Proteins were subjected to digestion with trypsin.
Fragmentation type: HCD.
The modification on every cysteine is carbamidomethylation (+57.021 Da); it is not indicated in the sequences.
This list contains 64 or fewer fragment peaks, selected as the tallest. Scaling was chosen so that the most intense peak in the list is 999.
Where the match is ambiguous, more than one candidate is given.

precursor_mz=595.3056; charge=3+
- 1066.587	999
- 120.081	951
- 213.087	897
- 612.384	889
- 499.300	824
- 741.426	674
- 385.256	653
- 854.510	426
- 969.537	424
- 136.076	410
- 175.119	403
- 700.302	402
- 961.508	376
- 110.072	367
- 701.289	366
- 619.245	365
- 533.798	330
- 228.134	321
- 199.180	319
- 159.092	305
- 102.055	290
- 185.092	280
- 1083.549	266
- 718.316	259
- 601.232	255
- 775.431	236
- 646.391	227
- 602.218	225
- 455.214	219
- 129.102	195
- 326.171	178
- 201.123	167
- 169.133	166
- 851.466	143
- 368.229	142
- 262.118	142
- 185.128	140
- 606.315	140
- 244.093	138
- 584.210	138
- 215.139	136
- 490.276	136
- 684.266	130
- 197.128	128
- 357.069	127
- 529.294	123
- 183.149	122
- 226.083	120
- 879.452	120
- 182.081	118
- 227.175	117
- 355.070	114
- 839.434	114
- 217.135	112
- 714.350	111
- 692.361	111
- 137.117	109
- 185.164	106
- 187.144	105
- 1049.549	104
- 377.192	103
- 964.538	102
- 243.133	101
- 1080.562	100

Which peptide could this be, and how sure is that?
ENFNNVPDLELNPIR
Estimated confidence: 0.99
Other contenders: none

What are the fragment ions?
102.06: a1 | 120.08: imm F | 169.13: internal VP-CO | 175.12: y1 | 185.09: internal PD-CO | 197.13: internal VP | 213.09: internal PD | 215.14: internal LE-CO | 226.08: b2-H2O | 228.13: internal LN | 243.13: internal LE | 244.09: b2 | 262.12: internal NF | 326.17: internal PDL | 368.23: y3-NH3 | 385.26: y3 | 455.21: internal PDLE | 499.30: y4 | 533.80: y9(2+) | 601.23: b5-H2O | 602.22: b5-NH3 | 612.38: y5 | 619.25: b5 | 700.30: b6-H2O | 701.29: b6-NH3 | 718.32: b6 | 741.43: y6 | 854.51: y7 | 969.54: y8 | 1066.59: y9

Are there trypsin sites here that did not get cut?
Zero.